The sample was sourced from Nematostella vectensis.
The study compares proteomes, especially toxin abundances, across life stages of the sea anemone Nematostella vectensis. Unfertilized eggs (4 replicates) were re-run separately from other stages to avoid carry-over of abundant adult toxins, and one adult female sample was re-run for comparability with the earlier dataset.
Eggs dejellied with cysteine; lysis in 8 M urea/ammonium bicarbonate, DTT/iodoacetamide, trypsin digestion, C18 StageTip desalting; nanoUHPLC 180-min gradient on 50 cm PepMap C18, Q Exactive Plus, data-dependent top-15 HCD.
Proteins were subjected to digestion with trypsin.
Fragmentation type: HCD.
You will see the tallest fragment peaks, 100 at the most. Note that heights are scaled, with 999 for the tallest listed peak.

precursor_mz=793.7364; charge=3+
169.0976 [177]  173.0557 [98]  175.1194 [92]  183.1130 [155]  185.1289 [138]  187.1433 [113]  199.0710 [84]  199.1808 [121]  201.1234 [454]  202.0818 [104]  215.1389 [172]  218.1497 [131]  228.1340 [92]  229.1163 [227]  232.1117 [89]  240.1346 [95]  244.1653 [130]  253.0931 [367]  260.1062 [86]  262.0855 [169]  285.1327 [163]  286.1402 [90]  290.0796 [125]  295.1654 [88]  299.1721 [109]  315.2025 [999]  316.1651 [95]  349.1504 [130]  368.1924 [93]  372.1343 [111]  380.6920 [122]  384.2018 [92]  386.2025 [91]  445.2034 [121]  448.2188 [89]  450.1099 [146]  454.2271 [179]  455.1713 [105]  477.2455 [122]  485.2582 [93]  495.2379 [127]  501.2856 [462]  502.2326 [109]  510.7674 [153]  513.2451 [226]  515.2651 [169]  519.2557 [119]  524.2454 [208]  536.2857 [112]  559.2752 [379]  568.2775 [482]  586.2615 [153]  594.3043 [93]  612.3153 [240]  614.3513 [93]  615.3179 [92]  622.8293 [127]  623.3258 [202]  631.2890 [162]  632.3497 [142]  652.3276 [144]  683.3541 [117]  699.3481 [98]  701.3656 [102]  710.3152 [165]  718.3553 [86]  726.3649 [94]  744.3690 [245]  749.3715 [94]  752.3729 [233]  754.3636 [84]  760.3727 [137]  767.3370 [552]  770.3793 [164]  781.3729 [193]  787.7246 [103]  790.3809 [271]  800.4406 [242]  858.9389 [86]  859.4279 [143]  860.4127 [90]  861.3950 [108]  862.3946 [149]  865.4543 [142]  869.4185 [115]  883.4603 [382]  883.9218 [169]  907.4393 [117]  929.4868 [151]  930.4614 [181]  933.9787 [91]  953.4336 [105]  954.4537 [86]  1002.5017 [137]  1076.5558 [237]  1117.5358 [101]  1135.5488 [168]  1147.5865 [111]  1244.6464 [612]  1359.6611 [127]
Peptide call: EVFHVSAIHDPAFEWIWPAK
Assignment confidence: 0.99
Mods: none
Chemical formula: C116H159N27O28
Intensity explained: 56%
Cleavages seen: 16 of 19
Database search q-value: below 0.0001
Protein match: Fe2OG dioxygenase domain-containing protein (NEMVEDRAFT_v1g218078, A7SVG0)
Protein positions: 122-141
Taxon: Nematostella vectensis
Neutral mass: 2378.187 Da
Order not shown by the fragments: E1-V2, W15-I16, A19-K20
Peak annotations:
169.0976: internal PA
185.1289: internal AI
201.1234: a2
218.1497: y2
229.1163: b2
253.0931: internal HD
285.1327: internal FH
299.1721: y5-NH3++
315.2025: y3
316.1651: internal PAF
384.2018: internal VFH
495.2379: b4-H2O
501.2856: y4
510.7674: b9++
513.2451: b4
559.2752: b10-H2O++
568.2775: b10++
594.3043: b5-H2O
612.3153: b5
622.8293: y10++
631.2890: internal PAFEW
652.3276: b12++
699.3481: b6
744.3690: internal PAFEWI
752.3729: b7-H2O
770.3793: b7
781.3729: b14-H2O++
787.7246: p-H2O+++
790.3809: b14++
800.4406: y6
865.4543: b8-H2O
883.4603: b8
929.4868: y7
933.9787: y16++
1002.5017: y17++
1076.5558: y8
1117.5358: b10-H2O
1135.5488: b10
1147.5865: y9
1244.6464: y10
1359.6611: y11